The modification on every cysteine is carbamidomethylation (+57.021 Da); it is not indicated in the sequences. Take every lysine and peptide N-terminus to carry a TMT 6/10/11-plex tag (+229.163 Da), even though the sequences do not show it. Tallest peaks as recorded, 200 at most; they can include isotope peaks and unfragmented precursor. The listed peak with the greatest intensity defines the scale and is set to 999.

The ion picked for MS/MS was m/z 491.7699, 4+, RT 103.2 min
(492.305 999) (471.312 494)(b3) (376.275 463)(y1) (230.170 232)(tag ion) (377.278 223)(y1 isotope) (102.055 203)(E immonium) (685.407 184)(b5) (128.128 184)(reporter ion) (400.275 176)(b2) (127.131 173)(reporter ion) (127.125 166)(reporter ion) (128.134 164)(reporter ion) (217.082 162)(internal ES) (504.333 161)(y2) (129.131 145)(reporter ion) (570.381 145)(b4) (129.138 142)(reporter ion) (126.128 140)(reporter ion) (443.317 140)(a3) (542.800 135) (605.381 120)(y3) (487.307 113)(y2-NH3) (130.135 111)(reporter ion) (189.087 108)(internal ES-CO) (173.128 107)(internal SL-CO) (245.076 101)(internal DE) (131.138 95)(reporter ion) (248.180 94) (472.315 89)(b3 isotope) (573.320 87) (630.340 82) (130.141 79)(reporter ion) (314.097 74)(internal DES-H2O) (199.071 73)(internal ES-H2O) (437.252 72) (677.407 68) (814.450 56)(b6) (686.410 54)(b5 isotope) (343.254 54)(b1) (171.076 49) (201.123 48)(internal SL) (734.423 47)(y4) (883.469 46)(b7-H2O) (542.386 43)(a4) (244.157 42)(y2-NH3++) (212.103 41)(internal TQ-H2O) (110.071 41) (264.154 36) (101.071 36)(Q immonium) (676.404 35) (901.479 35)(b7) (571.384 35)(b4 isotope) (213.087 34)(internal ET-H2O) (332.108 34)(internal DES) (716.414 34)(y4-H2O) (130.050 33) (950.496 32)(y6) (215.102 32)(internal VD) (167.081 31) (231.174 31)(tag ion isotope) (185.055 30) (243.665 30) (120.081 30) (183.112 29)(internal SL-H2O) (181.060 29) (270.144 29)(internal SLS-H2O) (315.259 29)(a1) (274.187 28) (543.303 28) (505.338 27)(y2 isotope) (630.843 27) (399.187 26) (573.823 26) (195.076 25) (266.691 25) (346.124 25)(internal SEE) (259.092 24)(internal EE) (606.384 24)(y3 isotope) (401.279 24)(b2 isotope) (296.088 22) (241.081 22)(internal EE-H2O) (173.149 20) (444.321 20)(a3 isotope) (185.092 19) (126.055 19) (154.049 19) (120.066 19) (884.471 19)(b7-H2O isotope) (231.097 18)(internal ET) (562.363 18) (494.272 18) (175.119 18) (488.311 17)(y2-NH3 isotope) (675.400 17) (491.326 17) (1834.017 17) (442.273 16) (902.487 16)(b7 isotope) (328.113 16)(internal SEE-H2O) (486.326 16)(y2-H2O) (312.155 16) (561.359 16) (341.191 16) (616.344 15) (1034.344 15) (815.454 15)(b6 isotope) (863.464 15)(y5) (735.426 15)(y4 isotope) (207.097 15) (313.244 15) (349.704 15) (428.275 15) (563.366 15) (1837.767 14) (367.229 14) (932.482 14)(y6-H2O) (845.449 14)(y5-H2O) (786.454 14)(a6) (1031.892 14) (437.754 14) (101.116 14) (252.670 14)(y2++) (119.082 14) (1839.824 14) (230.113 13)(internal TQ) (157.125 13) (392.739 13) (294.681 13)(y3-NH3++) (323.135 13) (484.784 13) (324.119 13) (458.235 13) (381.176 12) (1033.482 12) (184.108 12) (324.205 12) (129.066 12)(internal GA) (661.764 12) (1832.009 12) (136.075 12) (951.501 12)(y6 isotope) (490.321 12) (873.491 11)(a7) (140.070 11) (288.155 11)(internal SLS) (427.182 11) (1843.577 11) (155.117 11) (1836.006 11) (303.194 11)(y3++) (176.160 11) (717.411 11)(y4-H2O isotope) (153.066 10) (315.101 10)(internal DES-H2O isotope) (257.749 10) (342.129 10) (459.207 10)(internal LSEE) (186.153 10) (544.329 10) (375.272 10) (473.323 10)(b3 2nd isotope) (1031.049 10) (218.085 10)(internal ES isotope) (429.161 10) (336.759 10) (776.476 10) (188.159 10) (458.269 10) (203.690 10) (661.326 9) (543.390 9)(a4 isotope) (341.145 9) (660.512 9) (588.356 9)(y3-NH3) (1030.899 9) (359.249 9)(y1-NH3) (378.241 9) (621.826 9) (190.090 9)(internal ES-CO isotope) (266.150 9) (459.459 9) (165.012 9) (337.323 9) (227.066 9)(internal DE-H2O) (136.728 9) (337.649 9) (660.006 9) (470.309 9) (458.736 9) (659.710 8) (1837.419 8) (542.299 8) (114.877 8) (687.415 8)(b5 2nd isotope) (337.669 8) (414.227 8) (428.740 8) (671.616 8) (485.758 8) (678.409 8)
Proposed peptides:
  LGAVDESLSEETQK (high)
Chemical formula: C78[13C]8H144N18[15N]2O31
Matched intensity: 66%
Cleavages seen: 13 of 13
Neutral mass: 1963.050 Da

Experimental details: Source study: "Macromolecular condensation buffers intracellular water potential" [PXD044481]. Sample organism: Mus musculus. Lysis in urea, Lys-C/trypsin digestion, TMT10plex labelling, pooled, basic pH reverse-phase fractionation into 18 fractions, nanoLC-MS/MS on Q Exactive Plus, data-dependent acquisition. Sample details: material: primary lung fibroblasts; tmt channels: control, hypoosmotic, hyperosmotic, low temperature, high temperature (duplicates) mixed in one run. The peptides come from proteins digested with trypsin. Ion dissociation was performed by HCD.